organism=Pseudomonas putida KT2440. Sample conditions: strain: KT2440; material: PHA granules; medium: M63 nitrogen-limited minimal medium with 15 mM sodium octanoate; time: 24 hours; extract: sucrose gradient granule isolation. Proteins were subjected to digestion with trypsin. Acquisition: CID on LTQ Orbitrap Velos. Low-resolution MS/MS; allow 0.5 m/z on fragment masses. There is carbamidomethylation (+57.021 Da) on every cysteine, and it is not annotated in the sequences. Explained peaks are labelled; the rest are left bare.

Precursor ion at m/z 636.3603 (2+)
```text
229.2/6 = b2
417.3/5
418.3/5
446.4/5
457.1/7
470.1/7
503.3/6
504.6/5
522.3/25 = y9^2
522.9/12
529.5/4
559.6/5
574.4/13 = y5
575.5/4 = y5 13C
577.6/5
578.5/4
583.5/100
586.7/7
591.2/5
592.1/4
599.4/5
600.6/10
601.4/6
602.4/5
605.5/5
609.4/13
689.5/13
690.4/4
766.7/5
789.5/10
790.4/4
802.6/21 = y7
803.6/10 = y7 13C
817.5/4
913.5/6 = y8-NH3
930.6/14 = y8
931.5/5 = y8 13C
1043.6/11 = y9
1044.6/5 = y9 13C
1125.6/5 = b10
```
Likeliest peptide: IDLKDLLQGEK
Estimated probability: 0.98
PTMs: none
Theoretical neutral mass: 1270.7133 Da
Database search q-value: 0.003
Source protein: Surface adhesion protein (PP_0168, Q88RG2)
Position in protein: 8602-8612
Species: Pseudomonas putida